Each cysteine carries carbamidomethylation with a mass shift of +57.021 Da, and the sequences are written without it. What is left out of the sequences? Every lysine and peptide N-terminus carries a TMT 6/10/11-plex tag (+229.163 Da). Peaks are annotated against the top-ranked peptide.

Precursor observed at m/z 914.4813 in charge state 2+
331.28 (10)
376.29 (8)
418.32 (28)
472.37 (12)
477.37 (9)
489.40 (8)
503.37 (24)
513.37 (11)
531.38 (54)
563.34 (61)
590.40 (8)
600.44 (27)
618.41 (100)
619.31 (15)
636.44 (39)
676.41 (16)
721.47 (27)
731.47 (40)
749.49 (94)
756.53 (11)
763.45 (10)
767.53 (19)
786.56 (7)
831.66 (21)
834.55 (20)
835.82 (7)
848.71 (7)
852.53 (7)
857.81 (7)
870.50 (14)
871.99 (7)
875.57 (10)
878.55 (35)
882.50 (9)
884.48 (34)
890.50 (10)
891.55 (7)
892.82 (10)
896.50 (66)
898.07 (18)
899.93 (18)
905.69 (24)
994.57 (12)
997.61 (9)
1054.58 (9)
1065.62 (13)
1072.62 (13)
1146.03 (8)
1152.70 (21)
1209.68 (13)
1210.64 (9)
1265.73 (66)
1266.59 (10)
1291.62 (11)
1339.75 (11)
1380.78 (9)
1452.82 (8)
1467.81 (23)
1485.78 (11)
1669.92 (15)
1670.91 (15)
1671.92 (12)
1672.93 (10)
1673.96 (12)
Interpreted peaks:
y5 600.44
y8 831.66
y9 994.57
y10 1065.62
y11 1152.70
y12 1265.73
y13 1380.78
y14 1467.81
b3 563.34
b4 676.41
b5 763.45
b6 834.55
b7 997.61
b8 1054.58
y7-H2O 756.53
b12-NH3 1452.82
prec-H2O++ 905.69
y12 isotope 1266.59
Peptide: MSDLSAYGSSIQALR (confidence 99%)
PTMs: only the fixed ones
Molecular formula: C75[13C]4H131N20[15N]O26S
Intensity explained: 29%
Termini: one end was not made by the enzyme
Order not fixed by the main ion series: I11-R15

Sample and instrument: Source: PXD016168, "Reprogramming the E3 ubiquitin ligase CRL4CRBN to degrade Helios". Organism of origin: Homo sapiens. Sample conditions: run type: fraction series; strain: Jurkat; material: cells; health: T-cell acute lymphoblastic leukemia cell line; time: 4 hours; tmt channels: vehicle (DMSO) x3, ALV1 1 µM, ALV2 1 µM; fraction: 21. The proteins underwent trypsin digestion. Measured on Orbitrap Fusion Lumos (CID). Low-resolution MS/MS; allow 0.5 m/z on fragment masses.